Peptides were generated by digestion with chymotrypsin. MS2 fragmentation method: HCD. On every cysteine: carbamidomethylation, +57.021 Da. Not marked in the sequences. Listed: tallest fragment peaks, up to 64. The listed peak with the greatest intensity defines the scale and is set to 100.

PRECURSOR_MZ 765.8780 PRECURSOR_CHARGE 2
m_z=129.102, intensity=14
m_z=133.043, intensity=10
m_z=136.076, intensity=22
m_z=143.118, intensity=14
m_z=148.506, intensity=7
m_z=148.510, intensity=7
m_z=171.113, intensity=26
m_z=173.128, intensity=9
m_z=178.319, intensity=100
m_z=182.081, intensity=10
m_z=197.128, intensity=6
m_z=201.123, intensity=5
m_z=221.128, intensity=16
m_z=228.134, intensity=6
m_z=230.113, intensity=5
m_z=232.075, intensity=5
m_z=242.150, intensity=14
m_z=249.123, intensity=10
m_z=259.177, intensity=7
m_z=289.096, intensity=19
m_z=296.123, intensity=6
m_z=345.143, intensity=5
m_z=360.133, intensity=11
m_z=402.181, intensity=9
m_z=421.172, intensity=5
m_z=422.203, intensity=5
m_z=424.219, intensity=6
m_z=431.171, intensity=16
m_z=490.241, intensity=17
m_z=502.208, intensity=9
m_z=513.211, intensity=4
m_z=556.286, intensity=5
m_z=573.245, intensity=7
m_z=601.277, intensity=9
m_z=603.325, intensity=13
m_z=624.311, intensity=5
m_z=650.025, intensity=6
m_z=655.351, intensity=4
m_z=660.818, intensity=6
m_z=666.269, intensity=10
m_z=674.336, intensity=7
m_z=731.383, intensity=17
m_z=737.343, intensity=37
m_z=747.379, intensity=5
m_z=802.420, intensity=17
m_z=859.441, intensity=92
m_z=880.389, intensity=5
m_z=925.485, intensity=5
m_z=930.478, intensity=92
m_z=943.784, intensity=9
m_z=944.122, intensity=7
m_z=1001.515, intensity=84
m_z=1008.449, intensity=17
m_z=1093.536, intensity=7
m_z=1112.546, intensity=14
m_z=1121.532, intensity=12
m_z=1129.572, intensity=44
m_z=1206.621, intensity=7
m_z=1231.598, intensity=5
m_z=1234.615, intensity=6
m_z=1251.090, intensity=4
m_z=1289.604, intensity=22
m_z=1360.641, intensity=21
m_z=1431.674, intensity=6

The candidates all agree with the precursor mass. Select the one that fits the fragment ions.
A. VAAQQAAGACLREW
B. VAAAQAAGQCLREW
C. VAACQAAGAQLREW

VAACQAAGAQLREW, candidate C.

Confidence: 99%
Annotated peaks: imm C(cam) 133.043 | a2 143.118 | b2 171.113 | int AC 232.075 | b3 242.150 | int CQ 289.096 | int ACQ 360.133 | b4 402.181 | int AACQ 431.171 | y3 490.241 | b5-NH3 513.211 | y10-H2O^2 556.286 | b6 601.277 | y4 603.325 | y5 731.383 | y6 802.420 | y7 859.441 | y8 930.478 | y9 1001.515 | y10-NH3 1112.546 | y10 1129.572 | y11 1289.604 | y12 1360.641 | y13 1431.674